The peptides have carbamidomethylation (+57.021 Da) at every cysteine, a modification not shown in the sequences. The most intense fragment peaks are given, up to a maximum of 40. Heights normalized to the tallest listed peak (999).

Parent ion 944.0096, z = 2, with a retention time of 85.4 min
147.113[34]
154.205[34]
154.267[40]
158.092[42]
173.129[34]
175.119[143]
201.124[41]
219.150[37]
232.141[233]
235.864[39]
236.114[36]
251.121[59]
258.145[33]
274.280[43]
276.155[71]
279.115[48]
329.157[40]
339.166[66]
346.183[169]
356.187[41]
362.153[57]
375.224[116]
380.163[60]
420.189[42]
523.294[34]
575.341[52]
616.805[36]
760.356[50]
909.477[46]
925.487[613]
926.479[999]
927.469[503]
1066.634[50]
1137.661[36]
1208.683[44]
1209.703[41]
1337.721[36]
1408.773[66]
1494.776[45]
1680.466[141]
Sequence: FMTVAEAAHQLLSIVEK
Chance of being right: 0.99
Mods: none; Chemical formula: C85H139N21O25S; Calculated monoisotopic mass: 1885.9972 Da; Error: +4.0 ppm; Bonds covered: 11 of 16; Organism: Drosophila melanogaster; Neutral mass: 1886.005 Da; Stretches of unproven order: F1-M2, H9-L12, S13-I14
Marked peaks: y1 +K 147.113, y2 +E 276.155, y3 +V 375.224, y5 +SI 575.341, y9 1066.634, y10 +A 1137.661, y11 +A 1208.683, y12 +E 1337.721, y13 +A 1408.773, b2 +FM 279.115, b3 +T 380.163, y2-H2O 258.145, b3-H2O 362.153, b14-H2O 1494.776, a2 251.121

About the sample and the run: This one is from Drosophila melanogaster. Recorded for this sample: material: flight muscle. Digestion protease: trypsin. Acquisition details: instrument Q Exactive HF, fragmentation HCD.